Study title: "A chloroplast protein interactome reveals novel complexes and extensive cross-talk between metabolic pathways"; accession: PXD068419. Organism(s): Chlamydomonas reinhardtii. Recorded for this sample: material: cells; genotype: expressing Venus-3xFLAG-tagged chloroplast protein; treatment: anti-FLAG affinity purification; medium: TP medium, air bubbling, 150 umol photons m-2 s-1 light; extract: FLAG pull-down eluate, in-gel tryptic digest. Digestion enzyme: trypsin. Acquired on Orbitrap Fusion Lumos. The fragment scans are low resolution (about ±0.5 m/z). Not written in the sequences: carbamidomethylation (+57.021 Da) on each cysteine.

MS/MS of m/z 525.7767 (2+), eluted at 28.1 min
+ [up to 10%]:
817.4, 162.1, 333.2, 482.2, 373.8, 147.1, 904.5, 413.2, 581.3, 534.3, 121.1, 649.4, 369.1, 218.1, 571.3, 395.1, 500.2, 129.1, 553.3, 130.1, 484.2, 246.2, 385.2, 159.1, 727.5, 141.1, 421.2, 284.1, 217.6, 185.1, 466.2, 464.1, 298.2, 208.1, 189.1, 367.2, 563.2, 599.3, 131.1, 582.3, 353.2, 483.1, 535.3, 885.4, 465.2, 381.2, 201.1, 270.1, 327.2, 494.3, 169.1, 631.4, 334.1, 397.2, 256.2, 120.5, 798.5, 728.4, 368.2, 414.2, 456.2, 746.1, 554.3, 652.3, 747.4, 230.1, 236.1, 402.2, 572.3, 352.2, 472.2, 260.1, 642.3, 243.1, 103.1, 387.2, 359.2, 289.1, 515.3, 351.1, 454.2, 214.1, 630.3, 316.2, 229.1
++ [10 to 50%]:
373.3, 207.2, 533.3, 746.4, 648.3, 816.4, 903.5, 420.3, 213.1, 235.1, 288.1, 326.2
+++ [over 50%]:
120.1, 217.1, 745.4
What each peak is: {"y1": 147.1, "y2": 246.2, "y3": 333.2, "y4": 420.3, "y5": 533.3, "y6": 648.3, "y7": 745.4, "y7²⁺": 373.3, "y8": 816.4, "y9": 903.5, "b2": 235.1, "y1-H2O": 129.1, "y7-H2O": 727.5, "y9-H2O": 885.4, "b2-H2O": 217.1, "b3-H2O": 288.1, "b4-H2O": 385.2, "b5-H2O": 500.2, "a2": 207.2, "y4 isotope": 421.2, "y5 isotope": 534.3, "y6 isotope": 649.4, "y8 isotope": 817.4}
Match: FSAPDLSSVK
Estimated probability: 99%
Runners-up: -
Mods: none
Formula: C47H75N11O16
Calculated mass: 1049.5393 Da
Matched intensity: 51%
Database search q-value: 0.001
Protein: Rhodanese domain-containing protein (CHLRE_05g247450v5, A0A2K3DS48)
Species: Chlamydomonas reinhardtii
Order taken from the database: none